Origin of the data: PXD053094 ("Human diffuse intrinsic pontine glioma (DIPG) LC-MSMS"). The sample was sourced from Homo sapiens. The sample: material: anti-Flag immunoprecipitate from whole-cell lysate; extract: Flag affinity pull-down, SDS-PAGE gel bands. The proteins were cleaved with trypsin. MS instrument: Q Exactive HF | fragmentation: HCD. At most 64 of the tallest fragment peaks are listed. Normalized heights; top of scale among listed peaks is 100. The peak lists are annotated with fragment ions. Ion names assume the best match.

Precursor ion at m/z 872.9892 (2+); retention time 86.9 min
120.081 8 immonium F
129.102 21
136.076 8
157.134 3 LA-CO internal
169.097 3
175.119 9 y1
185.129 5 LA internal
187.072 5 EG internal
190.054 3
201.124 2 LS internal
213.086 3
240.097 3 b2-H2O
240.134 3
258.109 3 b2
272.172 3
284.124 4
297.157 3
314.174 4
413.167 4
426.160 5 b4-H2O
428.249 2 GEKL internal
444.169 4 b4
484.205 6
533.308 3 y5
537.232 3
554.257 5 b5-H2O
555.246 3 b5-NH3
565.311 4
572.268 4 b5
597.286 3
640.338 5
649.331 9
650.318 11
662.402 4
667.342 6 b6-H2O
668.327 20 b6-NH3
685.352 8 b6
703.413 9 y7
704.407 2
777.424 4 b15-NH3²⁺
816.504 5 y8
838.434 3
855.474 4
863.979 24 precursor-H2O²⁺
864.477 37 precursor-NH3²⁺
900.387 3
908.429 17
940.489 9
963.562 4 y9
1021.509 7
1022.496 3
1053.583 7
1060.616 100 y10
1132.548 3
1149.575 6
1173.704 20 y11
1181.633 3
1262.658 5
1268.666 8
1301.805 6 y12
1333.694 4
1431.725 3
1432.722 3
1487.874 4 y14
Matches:
- QEGEKLPFLGLALSSR (prob. 99%)
Mods: none | Formula: C78H129N21O24 | Theoretical neutral mass: 1743.9519 Da | Error: +6.8 ppm | Intensity explained: 62% | Bond coverage: 9 of 15 | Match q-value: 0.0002 | Protein: General transcription and DNA repair factor IIH helicase subunit XPD (ERCC2, P18074) | Residues: 97-112 | Taxon: Homo sapiens | Precursor neutral mass: 1743.964 Da | Order not shown by the fragments: Q1-E2, G3-E4, G10-L11, A12-S15